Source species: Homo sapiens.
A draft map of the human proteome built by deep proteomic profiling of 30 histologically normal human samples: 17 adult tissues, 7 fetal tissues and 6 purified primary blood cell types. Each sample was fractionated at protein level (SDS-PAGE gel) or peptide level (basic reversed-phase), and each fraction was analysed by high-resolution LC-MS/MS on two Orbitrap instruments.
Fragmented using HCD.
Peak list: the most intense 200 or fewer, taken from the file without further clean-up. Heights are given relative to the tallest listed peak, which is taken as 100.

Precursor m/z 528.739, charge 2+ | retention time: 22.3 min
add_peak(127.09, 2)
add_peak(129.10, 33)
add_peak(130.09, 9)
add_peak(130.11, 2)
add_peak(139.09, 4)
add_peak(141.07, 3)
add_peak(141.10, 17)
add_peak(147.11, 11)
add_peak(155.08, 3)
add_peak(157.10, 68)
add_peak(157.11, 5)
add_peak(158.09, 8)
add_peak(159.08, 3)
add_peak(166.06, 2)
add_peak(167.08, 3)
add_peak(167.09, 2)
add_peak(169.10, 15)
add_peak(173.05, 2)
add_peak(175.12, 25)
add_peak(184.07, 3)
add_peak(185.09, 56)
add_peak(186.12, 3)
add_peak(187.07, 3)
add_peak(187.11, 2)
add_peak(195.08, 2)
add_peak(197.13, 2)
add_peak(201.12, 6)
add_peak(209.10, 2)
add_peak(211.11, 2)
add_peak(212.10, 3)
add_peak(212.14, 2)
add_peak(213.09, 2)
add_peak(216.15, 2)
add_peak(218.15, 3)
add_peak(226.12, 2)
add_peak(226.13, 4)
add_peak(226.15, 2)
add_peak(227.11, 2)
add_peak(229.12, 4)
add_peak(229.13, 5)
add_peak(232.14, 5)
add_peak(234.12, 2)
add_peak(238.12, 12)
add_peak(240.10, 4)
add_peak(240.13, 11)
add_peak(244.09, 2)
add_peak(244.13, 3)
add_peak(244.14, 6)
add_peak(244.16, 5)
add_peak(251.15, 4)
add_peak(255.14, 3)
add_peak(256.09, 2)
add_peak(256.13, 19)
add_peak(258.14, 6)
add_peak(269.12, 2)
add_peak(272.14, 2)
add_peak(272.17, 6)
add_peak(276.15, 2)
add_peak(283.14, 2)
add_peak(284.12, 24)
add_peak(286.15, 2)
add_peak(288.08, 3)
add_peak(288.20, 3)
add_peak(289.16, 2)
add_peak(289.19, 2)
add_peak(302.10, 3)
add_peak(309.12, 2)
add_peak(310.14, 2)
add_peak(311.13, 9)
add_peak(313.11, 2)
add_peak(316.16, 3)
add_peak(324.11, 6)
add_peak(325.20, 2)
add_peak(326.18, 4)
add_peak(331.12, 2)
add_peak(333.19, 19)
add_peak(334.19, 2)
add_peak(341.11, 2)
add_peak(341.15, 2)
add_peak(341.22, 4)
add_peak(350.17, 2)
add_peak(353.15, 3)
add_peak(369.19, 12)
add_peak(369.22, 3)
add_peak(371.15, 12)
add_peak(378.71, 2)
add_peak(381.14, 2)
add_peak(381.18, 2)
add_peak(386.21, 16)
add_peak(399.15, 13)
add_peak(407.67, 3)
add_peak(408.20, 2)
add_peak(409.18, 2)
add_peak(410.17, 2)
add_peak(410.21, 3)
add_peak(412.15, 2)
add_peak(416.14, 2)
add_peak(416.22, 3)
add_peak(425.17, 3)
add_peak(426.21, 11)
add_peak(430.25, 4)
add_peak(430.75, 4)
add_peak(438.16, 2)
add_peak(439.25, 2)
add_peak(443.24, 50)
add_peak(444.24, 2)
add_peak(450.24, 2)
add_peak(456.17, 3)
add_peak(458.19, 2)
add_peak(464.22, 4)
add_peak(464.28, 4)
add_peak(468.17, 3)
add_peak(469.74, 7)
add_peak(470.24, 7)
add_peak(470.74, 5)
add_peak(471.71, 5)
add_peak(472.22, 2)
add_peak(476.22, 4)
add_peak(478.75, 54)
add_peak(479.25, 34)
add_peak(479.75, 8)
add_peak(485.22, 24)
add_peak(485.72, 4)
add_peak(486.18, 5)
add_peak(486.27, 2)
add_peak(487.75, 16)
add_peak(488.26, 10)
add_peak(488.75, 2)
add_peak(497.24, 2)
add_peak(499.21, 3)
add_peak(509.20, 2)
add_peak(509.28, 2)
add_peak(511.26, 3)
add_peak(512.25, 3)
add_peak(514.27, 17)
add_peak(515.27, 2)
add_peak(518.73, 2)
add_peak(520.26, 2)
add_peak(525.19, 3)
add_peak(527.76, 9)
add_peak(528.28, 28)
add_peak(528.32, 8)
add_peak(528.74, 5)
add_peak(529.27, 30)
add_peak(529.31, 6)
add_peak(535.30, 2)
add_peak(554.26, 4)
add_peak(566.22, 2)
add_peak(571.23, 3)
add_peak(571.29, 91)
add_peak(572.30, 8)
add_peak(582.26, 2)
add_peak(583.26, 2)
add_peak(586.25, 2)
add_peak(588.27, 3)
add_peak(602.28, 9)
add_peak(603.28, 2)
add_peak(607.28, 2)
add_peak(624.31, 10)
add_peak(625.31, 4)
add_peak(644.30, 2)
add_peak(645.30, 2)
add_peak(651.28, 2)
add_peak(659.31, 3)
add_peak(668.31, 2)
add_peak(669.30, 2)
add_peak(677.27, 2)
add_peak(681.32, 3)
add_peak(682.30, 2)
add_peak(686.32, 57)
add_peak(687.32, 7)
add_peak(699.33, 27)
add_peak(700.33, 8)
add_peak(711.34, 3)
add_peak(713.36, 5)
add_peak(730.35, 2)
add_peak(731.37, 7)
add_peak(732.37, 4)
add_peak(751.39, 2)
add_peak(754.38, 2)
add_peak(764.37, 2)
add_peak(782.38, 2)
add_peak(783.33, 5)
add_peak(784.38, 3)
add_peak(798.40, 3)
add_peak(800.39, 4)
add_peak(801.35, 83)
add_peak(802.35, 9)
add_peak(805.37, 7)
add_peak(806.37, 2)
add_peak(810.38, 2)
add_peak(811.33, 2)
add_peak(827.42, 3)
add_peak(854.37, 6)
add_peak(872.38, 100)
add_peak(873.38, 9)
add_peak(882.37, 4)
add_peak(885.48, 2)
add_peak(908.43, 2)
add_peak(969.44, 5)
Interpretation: SPADDGAGPGGR
Assignment confidence: secure, 99%
Not ruled out: none
PTMs: none
Calculated monoisotopic mass: 1055.4632 Da
Share of listed intensity explained: 56%
Cleavages seen: 11 of 11
Precursor neutral mass: 1055.463 Da
Identified fragments:
- 175.12: y1
- 232.14: y2
- 289.16: y3
- 386.21: y4
- 443.24: y5
- 514.27: y6
- 571.29: y7
- 286.15: y7(2+)
- 686.32: y8
- 801.35: y9
- 872.38: y10
- 969.44: y11
- 485.22: y11(2+)
- 185.09: b2
- 256.13: b3
- 371.15: b4
- 486.18: b5
- 157.11: y1-18
- 158.09: y1-17
- 272.14: y3-17
- 369.19: y4-17
- 426.21: y5-17
- 497.24: y6-17
- 554.26: y7-17
- 668.31: y8-18
- 669.30: y8-17
- 783.33: y9-18
- 854.37: y10-18
- 476.22: y11-18(2+)
- 167.08: b2-18
- 238.12: b3-18
- 353.15: b4-18
- 468.17: b5-18
- 525.19: b6-18
- 157.10: a2
- 458.19: a5
- 528.74: prec(2+)
- 127.09: int(GP-28)
- 141.10: int(PA-28)
- 155.08: int(GP)
- 159.08: int(AD-28)
- 169.10: int(PA)
- 173.05: int(DG)
- 187.07: int(AD)
- 212.10: int(GPG)
- 226.12: int(AGP)
- 244.09: int(DGA)
- 269.12: int(GPGG)
- 283.14: int(GAGP)
- 284.12: int(PAD)
- 288.08: int(DDG)
- 302.10: int(ADD)
- 399.15: int(PADD)
- 456.17: int(PADDG)
- 444.24: y5 isotope
- 485.72: y11(2+) isotope
- 515.27: y6 isotope
- 572.30: y7 isotope
- 687.32: y8 isotope
- 802.35: y9 isotope
- 873.38: y10 isotope